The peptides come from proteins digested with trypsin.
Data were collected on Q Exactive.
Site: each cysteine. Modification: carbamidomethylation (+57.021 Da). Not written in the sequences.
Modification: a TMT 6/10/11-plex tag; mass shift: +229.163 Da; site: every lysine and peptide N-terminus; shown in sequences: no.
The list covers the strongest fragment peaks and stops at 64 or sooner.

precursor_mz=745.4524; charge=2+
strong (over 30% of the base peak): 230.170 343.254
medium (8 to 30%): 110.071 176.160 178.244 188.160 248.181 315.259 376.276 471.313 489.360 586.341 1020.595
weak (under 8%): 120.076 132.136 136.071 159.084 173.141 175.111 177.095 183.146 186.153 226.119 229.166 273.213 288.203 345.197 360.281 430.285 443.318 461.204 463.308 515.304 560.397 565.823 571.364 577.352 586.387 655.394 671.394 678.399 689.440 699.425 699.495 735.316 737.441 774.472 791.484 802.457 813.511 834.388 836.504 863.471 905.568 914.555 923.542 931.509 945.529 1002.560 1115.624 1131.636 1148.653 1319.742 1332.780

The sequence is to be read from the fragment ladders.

With m/z 745.4524 and charge 2+, the precursor has a neutral mass of 1488.890 Da.

The y ladder begins at 19.018 (water plus a proton) and is read from the C-terminus:
y1 376.276: +357.258 = K(+229.16)
y2 463.308: +87.032 = S
y3 577.352: +114.044 = N
y4 678.399: +101.047 = T
y5 791.484: +113.085 = L/I
Last y -> MH+ (whole peptide): 698.41 = a gap, not read here

b ions, from the N-terminus, starting at a proton (1.007):
b1 343.254: +342.247 = L/I with the terminal +229.16
b2 471.313: +128.059 = Q
b3 586.341: +115.028 = D
b4 699.425: +113.084 = L/I

matched_peptide = LQDILTNSK; calculated_mass = 1488.892 Da. The masses do not tell L from I, so that choice is not read from the ladders.

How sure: almost certain, 99%
Identified fragments: 230.170: tag ion, 315.259: a1, 343.254: b1, 376.276: y1, 443.318: a2, 463.308: y2, 471.313: b2, 565.823: y8-NH3^2+, 577.352: y3, 586.341: b3, 678.399: y4, 699.425: b4, 791.484: y5, 1002.560: y7-NH3